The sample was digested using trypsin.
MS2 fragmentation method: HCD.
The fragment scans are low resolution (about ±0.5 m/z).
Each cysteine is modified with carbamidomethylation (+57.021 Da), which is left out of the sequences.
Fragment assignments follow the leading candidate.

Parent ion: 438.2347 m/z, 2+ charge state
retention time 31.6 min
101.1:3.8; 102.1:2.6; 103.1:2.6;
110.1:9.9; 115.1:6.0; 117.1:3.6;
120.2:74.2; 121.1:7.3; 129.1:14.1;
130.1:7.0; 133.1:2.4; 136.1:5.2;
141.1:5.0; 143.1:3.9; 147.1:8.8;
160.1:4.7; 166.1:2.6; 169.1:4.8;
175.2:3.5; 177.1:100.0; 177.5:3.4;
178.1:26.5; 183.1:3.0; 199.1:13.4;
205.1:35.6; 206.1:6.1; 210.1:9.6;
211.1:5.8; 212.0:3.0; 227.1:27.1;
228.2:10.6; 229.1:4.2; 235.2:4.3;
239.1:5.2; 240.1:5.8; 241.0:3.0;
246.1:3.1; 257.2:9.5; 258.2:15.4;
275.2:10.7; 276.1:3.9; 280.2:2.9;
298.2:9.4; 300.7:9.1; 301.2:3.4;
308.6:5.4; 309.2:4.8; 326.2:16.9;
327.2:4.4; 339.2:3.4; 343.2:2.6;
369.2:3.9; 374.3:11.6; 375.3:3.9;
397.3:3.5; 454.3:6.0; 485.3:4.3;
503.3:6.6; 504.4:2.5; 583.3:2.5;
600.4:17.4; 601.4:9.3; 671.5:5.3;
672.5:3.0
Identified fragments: 147.1: y1 +K | 275.2: y2 +Q | 374.3: y3 +V | 503.3: y4 +E | 600.4: y5 +P | 300.7: y5++ | 671.5: y6 +A | 205.1: b2 +GF | 129.1: y1-H2O | 257.2: y2-H2O | 177.1: a2 | 258.2: b3-H2O or y2-NH3 | 120.2: Imm-F | 375.3: y3 13C | 504.4: y4 13C | 672.5: y6 13C
Suggested sequence: GFAPEVQK
How sure: 99%
PTMs: none | Molecular formula: C40H62N10O12 | Monoisotopic mass: 874.4549 Da | Precursor error: -0.0 ppm | Explained intensity: 53% | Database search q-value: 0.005